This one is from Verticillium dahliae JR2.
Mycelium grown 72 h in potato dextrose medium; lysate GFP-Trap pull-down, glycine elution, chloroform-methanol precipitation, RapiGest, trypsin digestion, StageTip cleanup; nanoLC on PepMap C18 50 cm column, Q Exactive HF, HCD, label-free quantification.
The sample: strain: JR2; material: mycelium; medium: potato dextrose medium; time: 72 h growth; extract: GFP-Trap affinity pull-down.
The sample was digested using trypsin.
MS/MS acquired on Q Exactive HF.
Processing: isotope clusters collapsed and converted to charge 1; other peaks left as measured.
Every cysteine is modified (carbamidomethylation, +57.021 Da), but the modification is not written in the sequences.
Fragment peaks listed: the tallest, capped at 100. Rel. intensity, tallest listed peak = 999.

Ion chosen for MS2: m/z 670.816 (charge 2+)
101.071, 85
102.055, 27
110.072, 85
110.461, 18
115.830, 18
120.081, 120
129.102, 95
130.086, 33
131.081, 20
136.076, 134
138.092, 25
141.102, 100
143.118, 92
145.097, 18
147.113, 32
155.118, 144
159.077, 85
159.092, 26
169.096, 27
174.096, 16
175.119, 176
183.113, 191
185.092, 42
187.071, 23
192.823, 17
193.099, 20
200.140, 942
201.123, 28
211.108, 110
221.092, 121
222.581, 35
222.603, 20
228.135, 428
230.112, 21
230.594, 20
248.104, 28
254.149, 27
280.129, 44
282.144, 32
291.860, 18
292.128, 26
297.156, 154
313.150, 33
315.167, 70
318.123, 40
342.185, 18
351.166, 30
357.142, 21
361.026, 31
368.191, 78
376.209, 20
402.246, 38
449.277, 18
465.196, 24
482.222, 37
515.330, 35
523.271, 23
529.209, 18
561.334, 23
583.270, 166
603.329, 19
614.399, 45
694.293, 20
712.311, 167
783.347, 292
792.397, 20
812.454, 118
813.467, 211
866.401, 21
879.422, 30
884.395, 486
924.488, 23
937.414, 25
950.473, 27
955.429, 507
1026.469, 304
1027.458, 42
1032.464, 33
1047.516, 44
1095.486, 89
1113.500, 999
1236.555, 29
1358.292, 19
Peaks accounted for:
- 175.119: y(1) +R
- 482.222: y(3) +FC
- 583.270: y(4) +T
- 712.311: y(5) +E
- 783.347: y(6) +A
- 884.395: y(7) +T
- 955.429: y(8) +A
- 1026.469: y(9) +A
- 1113.500: y(10) +S
- 228.135: b(2) +NL
- 315.167: b(3) +S
- 318.123: y(2)-NH3
- 465.196: y(3)-NH3
- 694.293: y(5)-H2O
- 937.414: y(8)-H2O
- 1095.486: y(10)-H2O
- 211.108: b(2)-NH3
- 297.156: b(3)-H2O
- 368.191: b(4)-H2O
- 200.140: a(2)
- 131.081: int SA-CO
- 159.077: int SA
- 183.113: int LS-H2O
- 201.123: int LS
- 230.112: int SAA
- 102.055: imm E
- 120.081: imm F
Top hit: NLSAATAETFCR, probability 99%
Monoisotopic mass: 1339.6190 Da
Intensity explained: 70%
Backbone bonds with an ion: 9 of 11
Observed mass: 1339.617 Da